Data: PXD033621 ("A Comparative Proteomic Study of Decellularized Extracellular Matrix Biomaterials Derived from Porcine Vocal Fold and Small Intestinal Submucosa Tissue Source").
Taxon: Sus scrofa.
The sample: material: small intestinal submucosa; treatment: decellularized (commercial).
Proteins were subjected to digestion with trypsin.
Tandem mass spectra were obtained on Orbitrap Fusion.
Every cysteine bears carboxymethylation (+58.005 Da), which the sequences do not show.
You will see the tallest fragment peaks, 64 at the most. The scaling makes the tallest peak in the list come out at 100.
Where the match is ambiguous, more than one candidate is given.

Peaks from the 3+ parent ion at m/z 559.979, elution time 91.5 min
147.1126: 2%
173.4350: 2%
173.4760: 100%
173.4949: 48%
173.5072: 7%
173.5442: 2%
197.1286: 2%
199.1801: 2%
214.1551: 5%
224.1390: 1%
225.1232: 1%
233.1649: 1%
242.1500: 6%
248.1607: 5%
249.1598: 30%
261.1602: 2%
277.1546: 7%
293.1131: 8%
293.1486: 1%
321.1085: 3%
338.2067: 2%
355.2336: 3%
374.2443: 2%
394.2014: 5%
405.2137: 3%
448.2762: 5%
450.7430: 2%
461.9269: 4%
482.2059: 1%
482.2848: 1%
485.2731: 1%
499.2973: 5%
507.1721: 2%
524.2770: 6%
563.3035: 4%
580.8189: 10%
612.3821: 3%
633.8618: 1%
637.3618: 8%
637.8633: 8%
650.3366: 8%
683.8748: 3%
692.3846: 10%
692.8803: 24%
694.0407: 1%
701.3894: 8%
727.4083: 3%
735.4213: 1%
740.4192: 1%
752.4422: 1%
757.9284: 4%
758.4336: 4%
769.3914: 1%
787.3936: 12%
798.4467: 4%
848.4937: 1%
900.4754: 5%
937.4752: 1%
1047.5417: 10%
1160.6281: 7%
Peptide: YLQIIFLHSN[+0.9840]SITK (99%)
Mods: deamidation on N10 | Molecular formula: C79H124N18O22 | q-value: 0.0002 | Protein: Asporin (ASPN, A0A8D1VZA0) | Residues: 303-316 | Order not fixed by the main ion series: S11-I12
Annotation:
ion	m/z
y1	147.11
LQ-CO internal	214.16
IF-CO internal	233.16
LQ internal	242.15
y2	248.16
a2	249.16
IF internal	261.16
b2	277.15
LQI internal	355.23
IIF internal	374.24
y7^2	394.20
b3	405.21
y4	448.28
y8^2	450.74
y9^2	524.28
y5	563.30
y10^2	580.82
y11^2	637.36
y11^2 isotope	637.86
y6	650.34
y12-H2O^2	692.38
y12-NH3^2	692.88
y12^2	701.39
y13^2	757.93
y13^2 isotope	758.43
y7	787.39
y8	900.48
y9	1047.54
y10	1160.63